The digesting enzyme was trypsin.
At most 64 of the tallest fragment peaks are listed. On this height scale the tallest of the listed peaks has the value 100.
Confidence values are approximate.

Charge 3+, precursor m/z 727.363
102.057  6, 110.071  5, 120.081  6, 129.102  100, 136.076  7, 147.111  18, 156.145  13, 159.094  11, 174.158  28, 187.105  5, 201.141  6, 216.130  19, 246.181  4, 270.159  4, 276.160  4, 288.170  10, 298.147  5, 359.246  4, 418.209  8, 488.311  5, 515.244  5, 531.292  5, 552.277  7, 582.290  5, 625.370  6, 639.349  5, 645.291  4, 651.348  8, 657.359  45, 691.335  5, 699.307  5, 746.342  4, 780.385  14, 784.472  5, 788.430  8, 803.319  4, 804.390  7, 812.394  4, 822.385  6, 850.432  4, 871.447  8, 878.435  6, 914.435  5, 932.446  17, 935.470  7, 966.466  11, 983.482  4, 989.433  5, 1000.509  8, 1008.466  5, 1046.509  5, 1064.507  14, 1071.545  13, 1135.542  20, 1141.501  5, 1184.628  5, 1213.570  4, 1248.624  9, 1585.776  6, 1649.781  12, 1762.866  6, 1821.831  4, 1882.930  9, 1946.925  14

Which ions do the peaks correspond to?
m/z 129.102: y1-H2O
m/z 1135.542: y9
m/z 216.130: b2
m/z 147.111: y1
m/z 932.446: b8
m/z 1946.925: y16-H2O
m/z 1064.507: y8
m/z 1071.545: y9-CH4SO
m/z 1649.781: y14
m/z 159.094: immonium W
m/z 1248.624: y10
m/z 1000.509: y8-CH4SO
m/z 418.209: b3
m/z 788.430: y6
m/z 804.390: b7
m/z 136.076: immonium Y
m/z 935.470: y7
m/z 1762.866: y15
m/z 625.370: y5
m/z 1585.776: y14-CH4SO
m/z 488.311: y4
m/z 914.435: b8-H2O
m/z 1008.466: b17-H2O(2+)
m/z 1184.628: y10-CH4SO
m/z 531.292: b4
m/z 1046.509: y8-H2O
m/z 110.071: immonium H
m/z 1821.831: b15
m/z 246.181: y2

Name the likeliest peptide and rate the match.
SKW(ox)LSGEQLAEM(ox)YHELVK
Match confidence: strong, 90%